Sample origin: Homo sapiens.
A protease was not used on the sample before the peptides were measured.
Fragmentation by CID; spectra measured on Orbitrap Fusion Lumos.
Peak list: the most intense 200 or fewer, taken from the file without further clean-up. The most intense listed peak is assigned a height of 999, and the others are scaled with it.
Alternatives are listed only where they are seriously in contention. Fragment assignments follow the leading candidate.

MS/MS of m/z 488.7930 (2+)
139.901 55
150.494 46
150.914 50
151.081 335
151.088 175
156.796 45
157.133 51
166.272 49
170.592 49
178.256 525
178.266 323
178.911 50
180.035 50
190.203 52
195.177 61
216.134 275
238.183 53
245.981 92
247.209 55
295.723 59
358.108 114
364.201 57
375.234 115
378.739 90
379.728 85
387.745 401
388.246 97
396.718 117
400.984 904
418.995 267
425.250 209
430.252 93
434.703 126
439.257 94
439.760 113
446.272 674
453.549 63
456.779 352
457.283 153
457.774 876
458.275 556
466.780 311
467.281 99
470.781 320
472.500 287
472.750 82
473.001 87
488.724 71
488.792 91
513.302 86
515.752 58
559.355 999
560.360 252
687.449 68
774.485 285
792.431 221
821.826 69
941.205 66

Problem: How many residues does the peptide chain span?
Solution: 9 amino acid residues.

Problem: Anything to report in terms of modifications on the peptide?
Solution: No.

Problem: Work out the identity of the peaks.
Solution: 375.234 [y3 +RTV] | 446.272 [y4 +A] | 559.355 [y5 +I] | 687.449 [y6 +K] | 774.485 [y7 +S] | 387.745 [y7^2] | 379.728 [b7^2] | 430.252 [b8^2 +T] | 378.739 [y7-18^2] | 513.302 [b5-18] | 488.792 [precursor^2] | 388.246 [y7^2 isotope] | 560.360 [y5 isotope]

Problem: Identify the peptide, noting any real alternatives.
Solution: TTSKIARTV
ID confidence: secure, 99%

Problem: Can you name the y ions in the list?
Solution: y3, y4, y5, y6 and y7.

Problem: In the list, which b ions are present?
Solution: b7 and b8.

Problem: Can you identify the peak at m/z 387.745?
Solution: The m/z 387.745 peak is y7^2, meaning the last 7 residues (SKIARTV), charge 2+.

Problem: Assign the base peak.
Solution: m/z 559.355: y5, the last 5 residues (IARTV), charge 1+.